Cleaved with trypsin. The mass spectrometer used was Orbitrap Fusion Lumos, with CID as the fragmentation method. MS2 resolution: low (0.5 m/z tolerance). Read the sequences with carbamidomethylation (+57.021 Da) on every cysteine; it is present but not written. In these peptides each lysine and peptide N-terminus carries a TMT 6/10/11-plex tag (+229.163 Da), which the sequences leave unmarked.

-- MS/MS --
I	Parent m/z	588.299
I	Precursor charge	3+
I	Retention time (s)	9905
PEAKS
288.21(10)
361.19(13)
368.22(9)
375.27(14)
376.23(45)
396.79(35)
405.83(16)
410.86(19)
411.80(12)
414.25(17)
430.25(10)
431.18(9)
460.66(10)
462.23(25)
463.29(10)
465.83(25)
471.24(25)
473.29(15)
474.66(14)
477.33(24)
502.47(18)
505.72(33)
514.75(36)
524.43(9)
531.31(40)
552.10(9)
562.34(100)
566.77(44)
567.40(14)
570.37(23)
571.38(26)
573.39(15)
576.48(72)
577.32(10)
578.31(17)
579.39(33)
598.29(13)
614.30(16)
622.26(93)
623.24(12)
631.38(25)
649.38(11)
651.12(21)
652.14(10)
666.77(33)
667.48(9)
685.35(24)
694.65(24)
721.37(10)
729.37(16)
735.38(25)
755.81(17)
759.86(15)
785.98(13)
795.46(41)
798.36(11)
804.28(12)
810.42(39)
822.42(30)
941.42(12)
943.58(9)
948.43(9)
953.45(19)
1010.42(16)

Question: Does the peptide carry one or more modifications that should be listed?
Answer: Nope.

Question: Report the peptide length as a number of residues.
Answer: Peptide length = 13 residues.

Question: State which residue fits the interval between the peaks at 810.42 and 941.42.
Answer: The step is 131.00; methionine (M) has residue mass 131.04 and matches it.

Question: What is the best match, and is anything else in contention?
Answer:
- FFQSAMSICSSLR | 0.99

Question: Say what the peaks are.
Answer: 562.34 -> b8-H2O 2+, 622.26 -> y5, 810.42 -> b5, 514.75 -> b7 2+, 505.72 -> b7-H2O 2+, 822.42 -> y7, 571.38 -> b8 2+, 471.24 -> b6 2+, 462.23 -> y4, 735.38 -> y6, 477.33 -> y8 2+, 953.45 -> y8, 375.27 -> y3, 785.98 -> b12-H2O 2+, 623.24 -> y5 isotope, 941.42 -> b6, 463.29 -> y4 isotope, 721.37 -> b4-H2O, 288.21 -> y2, 368.22 -> y6 2+

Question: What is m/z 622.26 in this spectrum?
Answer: The peak at m/z 622.26 is y5: the last 5 residues (CSSLR), charge 1+.

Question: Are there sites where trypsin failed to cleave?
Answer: None present.